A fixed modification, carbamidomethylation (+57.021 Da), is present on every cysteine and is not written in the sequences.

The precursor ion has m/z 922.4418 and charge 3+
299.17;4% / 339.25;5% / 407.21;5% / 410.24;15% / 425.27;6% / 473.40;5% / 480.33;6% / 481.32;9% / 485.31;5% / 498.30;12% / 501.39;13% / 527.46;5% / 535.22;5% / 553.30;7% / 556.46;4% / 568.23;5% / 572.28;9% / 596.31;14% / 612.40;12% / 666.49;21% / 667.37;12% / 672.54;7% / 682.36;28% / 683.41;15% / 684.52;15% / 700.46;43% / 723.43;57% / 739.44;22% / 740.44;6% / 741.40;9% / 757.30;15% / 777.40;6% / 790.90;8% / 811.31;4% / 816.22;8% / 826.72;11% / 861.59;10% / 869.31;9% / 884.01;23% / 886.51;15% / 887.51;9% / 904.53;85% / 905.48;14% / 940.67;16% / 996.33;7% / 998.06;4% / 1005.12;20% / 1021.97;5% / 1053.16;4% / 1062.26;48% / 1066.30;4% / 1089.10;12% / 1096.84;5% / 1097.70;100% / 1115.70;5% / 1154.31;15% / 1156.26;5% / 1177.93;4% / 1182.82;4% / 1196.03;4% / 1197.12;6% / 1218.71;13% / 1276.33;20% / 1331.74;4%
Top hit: LTDEIANELDAEANTVDEYKENLR (almost certain)
Theoretical neutral mass: 2764.3039 Da | Error: -0.1 ppm | Explained intensity: 43% | Bonds covered: 11 of 23 | Protein match: Trigger factor (tig, A6QHK9) | Protein's organism: Staphylococcus aureus | Precursor neutral mass: 2764.304 Da | Peptide ends: one end was not made by the enzyme
Interpreted peaks:
572.28 → b5
684.52 → b13-H2O++
739.44 → b7-H2O
741.40 → b14-H2O++
757.30 → b7
790.90 → y13++
826.72 → y14++
869.31 → b8-NH3
884.01 → y15++
886.51 → b8
887.51 → b8 M+1
940.67 → y16++
1005.12 → y17++
1053.16 → y18-H2O++
1062.26 → y18++
1097.70 → y19++
1154.31 → y20++
1182.82 → b21++
1218.71 → y21++
1276.33 → y22++

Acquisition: Derived from Staphylococcus aureus subsp. aureus str. Newman. The peptides come from proteins digested with trypsin. Fragment m/z values are accurate only to about 0.5.